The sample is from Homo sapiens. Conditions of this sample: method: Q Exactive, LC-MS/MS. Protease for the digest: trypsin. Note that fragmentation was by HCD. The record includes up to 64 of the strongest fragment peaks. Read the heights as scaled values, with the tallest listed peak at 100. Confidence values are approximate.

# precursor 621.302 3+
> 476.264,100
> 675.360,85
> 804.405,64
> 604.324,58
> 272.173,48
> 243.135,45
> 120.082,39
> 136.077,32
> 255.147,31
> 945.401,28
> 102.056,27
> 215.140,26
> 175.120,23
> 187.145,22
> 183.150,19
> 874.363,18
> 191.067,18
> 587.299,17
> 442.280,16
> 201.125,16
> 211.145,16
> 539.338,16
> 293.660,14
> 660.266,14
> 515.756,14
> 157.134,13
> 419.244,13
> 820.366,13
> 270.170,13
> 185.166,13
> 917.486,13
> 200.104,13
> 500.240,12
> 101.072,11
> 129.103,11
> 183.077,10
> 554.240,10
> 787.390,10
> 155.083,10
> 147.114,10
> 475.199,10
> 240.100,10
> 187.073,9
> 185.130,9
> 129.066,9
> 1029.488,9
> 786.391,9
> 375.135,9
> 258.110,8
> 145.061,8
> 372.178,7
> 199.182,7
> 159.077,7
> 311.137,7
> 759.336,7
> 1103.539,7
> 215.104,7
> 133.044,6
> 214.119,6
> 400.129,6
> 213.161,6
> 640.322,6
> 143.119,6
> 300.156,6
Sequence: LEEQC[Carbamidomethyl]VDALQ[Deamidated]AQGFPR (firm)
Modifications: carbamidomethylation on C5 and deamidation on Q10 | Cleavages seen: 14 of 15 | Protein's organism: Homo sapiens | Neutral mass: 1860.884 Da | Order taken from the database: L1-E2
Labelled peaks:
101.072 → Imm-Q
102.056 → Imm-E
120.082 → Imm-F
133.044 → Imm-C(cam)
157.134 → AL-28 internal
159.077 → DA-28 internal
175.120 → y1
185.130 → AL internal
187.073 → DA internal
200.104 → AQ internal
215.104 → VD internal
215.140 → a2
240.100 → EQ-18 internal
243.135 → b2
255.147 → y2-17
258.110 → EQ internal
272.173 → y2
300.156 → DAL internal
372.178 → b3
375.135 → C[Carbamidomethyl]VD internal
419.244 → y3
476.264 → y4
500.240 → b4
587.299 → y5-17
604.324 → y5
660.266 → b5
675.360 → y6
759.336 → b6
804.405 → y7
874.363 → b7
917.486 → y8
945.401 → b8